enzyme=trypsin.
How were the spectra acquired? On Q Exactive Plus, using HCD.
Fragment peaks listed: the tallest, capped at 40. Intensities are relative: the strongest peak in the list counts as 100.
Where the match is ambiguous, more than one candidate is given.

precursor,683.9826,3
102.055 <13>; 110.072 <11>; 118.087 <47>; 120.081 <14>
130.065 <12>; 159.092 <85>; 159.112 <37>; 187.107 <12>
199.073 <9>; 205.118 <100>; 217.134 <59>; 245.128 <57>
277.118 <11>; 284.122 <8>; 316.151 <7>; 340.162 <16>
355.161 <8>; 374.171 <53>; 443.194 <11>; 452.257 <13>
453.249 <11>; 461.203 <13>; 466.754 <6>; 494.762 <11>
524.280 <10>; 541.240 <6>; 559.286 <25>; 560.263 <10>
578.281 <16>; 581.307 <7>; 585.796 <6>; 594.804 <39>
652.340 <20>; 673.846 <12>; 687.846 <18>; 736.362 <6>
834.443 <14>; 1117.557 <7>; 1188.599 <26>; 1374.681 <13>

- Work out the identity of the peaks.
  {"y1": 118.087, "y2": 205.118, "y5": 578.281, "b3": 340.162, "b4": 453.249, "b5": 524.280, "b6": 581.307, "b7": 652.340, "y2-H2O": 187.107, "y3-H2O": 316.151, "b9-H3PO4": 834.443, "b11-H3PO4++": 494.762, "b12-H3PO4": 1117.557, "b12-H3PO4++": 559.286, "b13-H3PO4": 1188.599, "b13-H3PO4++": 594.804, "b14-H3PO4": 1374.681, "b14-H3PO4++": 687.846, "b15-H3PO4++": 736.362, "int PF-CO": 217.134, "int PF": 245.128, "int FE": 277.118, "int PGEA": 355.161, "int PFE": 374.171, "int PFES": 461.203, "int PGEAW": 541.240, "imm E": 102.055, "imm H": 110.072, "imm F": 120.081, "imm W": 159.092}

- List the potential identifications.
  TTHLAGALS[Phospho]PGEAWPFESV
ID confidence: 99%